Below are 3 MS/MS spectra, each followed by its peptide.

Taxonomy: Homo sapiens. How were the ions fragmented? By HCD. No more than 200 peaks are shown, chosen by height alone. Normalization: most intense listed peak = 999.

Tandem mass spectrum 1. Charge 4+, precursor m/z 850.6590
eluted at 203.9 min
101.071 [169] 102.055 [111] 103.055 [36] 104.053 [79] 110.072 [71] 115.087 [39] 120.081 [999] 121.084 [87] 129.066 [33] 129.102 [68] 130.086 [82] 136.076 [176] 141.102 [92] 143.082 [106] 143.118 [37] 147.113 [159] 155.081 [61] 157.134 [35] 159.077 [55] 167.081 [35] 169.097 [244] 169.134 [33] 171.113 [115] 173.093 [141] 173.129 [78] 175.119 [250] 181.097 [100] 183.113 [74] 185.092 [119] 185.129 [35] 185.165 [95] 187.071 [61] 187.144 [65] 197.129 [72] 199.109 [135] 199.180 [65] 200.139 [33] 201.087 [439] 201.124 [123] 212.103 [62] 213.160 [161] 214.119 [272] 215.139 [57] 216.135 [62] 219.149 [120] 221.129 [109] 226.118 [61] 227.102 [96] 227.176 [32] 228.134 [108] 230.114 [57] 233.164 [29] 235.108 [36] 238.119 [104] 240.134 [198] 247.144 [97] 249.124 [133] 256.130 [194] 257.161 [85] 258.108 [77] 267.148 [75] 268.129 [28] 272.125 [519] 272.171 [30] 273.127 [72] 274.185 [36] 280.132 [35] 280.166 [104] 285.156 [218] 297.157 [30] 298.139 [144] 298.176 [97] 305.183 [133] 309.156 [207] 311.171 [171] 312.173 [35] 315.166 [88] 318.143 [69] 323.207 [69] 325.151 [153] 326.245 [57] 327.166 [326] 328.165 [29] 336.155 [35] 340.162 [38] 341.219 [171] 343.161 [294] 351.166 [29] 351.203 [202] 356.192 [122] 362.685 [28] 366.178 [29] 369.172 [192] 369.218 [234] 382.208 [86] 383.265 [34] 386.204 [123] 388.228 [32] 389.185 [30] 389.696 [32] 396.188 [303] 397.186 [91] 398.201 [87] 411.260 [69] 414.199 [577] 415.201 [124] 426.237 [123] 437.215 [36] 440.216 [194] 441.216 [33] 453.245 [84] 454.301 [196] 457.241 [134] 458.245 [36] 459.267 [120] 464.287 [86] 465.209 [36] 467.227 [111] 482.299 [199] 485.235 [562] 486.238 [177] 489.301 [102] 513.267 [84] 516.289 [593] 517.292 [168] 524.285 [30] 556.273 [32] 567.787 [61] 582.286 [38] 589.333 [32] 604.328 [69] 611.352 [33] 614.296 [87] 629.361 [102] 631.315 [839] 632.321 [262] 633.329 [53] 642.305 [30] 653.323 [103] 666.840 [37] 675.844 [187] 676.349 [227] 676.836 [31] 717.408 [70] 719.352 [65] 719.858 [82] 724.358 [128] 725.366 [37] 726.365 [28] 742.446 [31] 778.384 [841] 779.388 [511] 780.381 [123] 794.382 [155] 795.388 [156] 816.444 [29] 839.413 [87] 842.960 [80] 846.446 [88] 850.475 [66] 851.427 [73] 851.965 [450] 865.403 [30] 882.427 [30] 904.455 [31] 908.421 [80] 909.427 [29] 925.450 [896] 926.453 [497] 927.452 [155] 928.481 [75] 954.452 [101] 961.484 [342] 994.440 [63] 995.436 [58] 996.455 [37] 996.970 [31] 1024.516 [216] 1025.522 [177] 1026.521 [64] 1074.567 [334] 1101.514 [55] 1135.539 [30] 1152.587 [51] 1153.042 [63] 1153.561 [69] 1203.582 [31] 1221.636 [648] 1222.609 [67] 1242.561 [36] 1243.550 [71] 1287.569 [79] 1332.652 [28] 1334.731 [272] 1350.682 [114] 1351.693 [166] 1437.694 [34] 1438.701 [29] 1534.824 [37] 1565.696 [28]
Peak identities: 175.119 y_1 +R, 274.185 y_2 +V, 388.228 y_3 +N, 459.267 y_4 +A, 516.289 y_5 +G, 631.315 y_6 +N[Deamidated], 778.384 y_7 +F, 389.696 y_7^2+, 925.450 y_8 +F, 1024.516 y_9 +V, 1152.587 y_10 +Q, 1350.682 y_12 +PT, 675.844 y_12^2+, 201.087 b_2 +AE, 272.125 b_3 +A, 343.161 b_4 +A, 414.199 b_5 +A, 485.235 b_6 +A, 582.286 b_7 +P, 653.323 b_8 +A, 724.358 b_9 +A, 882.427 b_11 +AS, 257.161 y_2-NH3, 908.421 y_8-NH3, 666.840 y_12-H2O^2+, 325.151 b_4-H2O, 396.188 b_5-H2O, 467.227 b_6-H2O, 173.093 a_2, 315.166 a_4, 386.204 a_5, 457.241 a_6, 115.087 int. AA-CO, 129.066 int. GA, 141.102 int. AP-CO, 143.082 int. AA, 155.081 int. GP, 159.077 int. AS, 167.081 int. SP-H2O, 169.097 int. AP, 171.113 int. PT-CO, 181.097 int. PT-H2O, 185.092 int. SP, 199.109 int. PT, 200.139 int. QV-CO, 212.103 int. PN, 214.119 int. NV, 219.149 int. VF-CO, 221.129 int. FT-CO, 228.134 int. QV, 230.114 int. TQ, 235.108 int. SF, 238.119 int. ASP-H2O, 240.134 int. AAP, 247.144 int. VF, 249.124 int. FT, 256.130 int. ASP, 285.156 int. ANV, 309.156 int. PTQ-H2O, 311.171 int. AAAP, 318.143 int. SFT-H2O, 327.166 int. PTQ, 336.155 int. SFT, 340.162 int. PNQ, 397.186 int. GPNQ, 398.201 int. PAAAS, 426.237 int. PTQV, 101.071 Q immonium, 102.055 E immonium, 104.053 M immonium, 120.081 F immonium, 121.084 F immonium M+1, 273.127 b_3 M+1, 312.173 int. AAAP M+1, 415.201 b_5 M+1, 458.245 a_6 M+1, 486.238 b_6 M+1, 517.292 y_5 M+1, 632.321 y_6 M+1, 633.329 y_6 M+2, 676.349 y_12^2+ M+1, 725.366 b_9 M+1, 726.365 b_9 M+2, 779.388 y_7 M+1, 909.427 y_8-NH3 M+1, 926.453 y_8 M+1, 927.452 y_8 M+2, 1025.522 y_9 M+1, 1026.521 y_9 M+2, 1351.693 y_12 M+1
Candidates, best first:
1. AEAAAAPAAASGPNQMSFTFASPTQVFFN[Deamidated]GANVR: very likely, 90%
Molecular formula: C150H223N41O48S
Calculated mass: 3398.5990 Da
Precursor error: +2.3 ppm
Protein's organism: Homo sapiens

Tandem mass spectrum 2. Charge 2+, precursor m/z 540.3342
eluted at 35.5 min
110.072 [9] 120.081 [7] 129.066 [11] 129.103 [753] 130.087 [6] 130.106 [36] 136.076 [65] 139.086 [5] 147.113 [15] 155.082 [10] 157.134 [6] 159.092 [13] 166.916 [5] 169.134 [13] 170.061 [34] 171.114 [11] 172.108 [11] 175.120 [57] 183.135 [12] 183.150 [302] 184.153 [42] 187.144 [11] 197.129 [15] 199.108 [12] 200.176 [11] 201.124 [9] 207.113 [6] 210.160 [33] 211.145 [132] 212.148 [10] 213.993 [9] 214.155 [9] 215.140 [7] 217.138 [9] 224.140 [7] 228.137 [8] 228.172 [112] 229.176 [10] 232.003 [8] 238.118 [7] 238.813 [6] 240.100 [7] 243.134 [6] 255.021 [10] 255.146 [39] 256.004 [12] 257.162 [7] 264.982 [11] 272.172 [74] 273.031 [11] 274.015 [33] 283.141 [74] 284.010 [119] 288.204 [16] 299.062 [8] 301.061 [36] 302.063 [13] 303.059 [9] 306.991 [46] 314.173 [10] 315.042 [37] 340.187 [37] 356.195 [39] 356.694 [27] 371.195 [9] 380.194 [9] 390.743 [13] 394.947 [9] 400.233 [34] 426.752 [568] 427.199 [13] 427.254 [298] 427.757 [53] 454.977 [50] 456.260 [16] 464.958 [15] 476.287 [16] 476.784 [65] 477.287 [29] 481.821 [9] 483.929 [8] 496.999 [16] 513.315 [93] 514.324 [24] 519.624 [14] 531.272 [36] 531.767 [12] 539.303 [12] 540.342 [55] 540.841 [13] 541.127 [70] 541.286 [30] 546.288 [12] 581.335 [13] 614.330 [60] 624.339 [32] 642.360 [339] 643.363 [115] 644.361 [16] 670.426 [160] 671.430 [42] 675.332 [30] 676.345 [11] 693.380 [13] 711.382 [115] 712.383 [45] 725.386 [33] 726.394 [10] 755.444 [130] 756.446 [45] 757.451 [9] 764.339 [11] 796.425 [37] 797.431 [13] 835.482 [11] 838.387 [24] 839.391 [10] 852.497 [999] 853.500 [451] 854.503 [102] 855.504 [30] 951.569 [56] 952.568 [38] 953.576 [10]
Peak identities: 175.120 y_1 +R, 272.172 y_2 +P, 400.233 y_3 +Q, 513.315 y_4 +L, 257.162 y_4^2+, 642.360 y_5 +E, 755.444 y_6 +I, 852.497 y_7 +P, 426.752 y_7^2+, 951.569 y_8 +V, 476.287 y_8^2+, 228.172 b_2 +KV, 255.146 y_2-NH3, 210.160 b_2-H2O, 211.145 b_2-NH3, 200.176 a_2, 169.134 int. VP-CO, 197.129 int. VP, 215.140 int. IE-CO, 243.134 int. IE, 340.187 int. PIE, 371.195 int. ELQ, 581.335 int. PIELQ, 212.148 b_2-NH3 M+1, 229.176 b_2 M+1, 427.254 y_7^2+ M+1, 427.757 y_7^2+ M+2, 643.363 y_5 M+1, 644.361 y_5 M+2, 756.446 y_6 M+1, 757.451 y_6 M+2, 853.500 y_7 M+1, 854.503 y_7 M+2, 855.504 y_7 M+3, 952.568 y_8 M+1, 953.576 y_8 M+2
Candidates, best first:
1. KVPIELQPR: near certain, 99%
Molecular formula: C49H86N14O13
Calculated mass: 1078.6499 Da
Precursor error: +3.7 ppm
Protein's organism: Homo sapiens

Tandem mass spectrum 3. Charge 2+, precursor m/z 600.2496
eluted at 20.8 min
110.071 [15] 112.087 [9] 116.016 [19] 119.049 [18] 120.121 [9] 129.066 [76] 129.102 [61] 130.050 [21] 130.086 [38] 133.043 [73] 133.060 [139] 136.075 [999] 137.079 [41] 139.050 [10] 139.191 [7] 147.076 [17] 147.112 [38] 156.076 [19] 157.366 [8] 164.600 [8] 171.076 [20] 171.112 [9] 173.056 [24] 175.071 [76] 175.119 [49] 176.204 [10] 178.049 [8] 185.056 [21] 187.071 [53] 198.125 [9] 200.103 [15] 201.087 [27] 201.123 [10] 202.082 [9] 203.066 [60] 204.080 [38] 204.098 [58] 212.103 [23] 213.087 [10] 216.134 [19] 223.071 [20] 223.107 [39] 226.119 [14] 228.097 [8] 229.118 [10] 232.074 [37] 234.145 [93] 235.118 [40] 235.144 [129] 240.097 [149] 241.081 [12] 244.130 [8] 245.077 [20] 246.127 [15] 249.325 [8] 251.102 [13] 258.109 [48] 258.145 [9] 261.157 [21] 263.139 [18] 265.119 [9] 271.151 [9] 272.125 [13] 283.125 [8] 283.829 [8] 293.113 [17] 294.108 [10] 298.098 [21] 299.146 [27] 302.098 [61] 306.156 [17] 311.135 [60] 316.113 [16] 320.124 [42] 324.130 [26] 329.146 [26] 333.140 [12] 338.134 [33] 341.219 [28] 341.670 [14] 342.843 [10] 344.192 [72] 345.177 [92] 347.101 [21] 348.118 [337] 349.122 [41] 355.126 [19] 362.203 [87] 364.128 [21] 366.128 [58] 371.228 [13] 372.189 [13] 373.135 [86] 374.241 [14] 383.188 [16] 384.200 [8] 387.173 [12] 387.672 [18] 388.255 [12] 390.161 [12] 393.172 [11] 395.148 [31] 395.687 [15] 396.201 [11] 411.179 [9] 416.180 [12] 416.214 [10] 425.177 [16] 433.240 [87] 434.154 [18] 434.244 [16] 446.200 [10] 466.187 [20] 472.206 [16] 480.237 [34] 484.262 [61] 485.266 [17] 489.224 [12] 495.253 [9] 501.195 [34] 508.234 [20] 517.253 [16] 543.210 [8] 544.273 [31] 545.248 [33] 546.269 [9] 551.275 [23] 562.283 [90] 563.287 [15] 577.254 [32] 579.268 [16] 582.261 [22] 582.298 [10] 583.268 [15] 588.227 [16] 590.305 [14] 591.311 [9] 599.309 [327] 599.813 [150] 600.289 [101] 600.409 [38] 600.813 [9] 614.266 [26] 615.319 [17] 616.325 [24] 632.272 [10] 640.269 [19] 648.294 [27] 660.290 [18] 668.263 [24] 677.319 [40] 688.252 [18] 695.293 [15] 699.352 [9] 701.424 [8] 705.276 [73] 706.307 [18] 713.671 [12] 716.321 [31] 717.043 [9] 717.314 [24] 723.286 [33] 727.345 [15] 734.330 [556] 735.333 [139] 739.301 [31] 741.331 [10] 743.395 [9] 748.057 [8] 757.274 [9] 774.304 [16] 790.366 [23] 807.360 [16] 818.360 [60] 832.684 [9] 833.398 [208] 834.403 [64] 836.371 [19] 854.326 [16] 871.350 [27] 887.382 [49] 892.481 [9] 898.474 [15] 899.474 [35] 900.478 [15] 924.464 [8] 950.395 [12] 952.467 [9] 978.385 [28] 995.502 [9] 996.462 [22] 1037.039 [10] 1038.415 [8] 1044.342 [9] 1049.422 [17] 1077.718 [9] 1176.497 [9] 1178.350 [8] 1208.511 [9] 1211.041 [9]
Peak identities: 147.112 y_1 +K, 234.145 y_2 +S, 362.203 y_3 +Q, 433.240 y_4 +A, 562.283 y_5 +E, 734.330 y_7 +GD, 833.398 y_8 +V, 996.462 y_9 +Y, 129.102 y_1-H2O, 130.086 y_1-NH3, 216.134 y_2-H2O, 344.192 y_3-H2O, 345.177 y_3-NH3, 416.214 y_4-NH3, 544.273 y_5-H2O, 716.321 y_7-H2O, 173.056 int. GD, 200.103 int. AQ, 201.087 int. EA, 235.144 int. YV-CO, 245.077 int. DE, 263.139 int. YV, 272.125 int. VGD, 302.098 int. GDE, 311.135 int. EAQ-H2O, 316.113 int. DEA, 329.146 int. EAQ, 373.135 int. GDEA, 416.180 int. EAQS, 133.043 C(cam) immonium, 136.075 Y immonium, 137.079 Y immonium M+1, 434.244 y_4 M+1, 563.287 y_5 M+1, 735.333 y_7 M+1, 834.403 y_8 M+1
Candidates, best first:
1. [Carbamyl]-C[Carbamidomethyl]YVGDEAQSK: very likely, 90%
Molecular formula: C48H74N14O20S
Calculated mass: 1198.4925 Da
Precursor error: -6.5 ppm
Protein's organism: Homo sapiens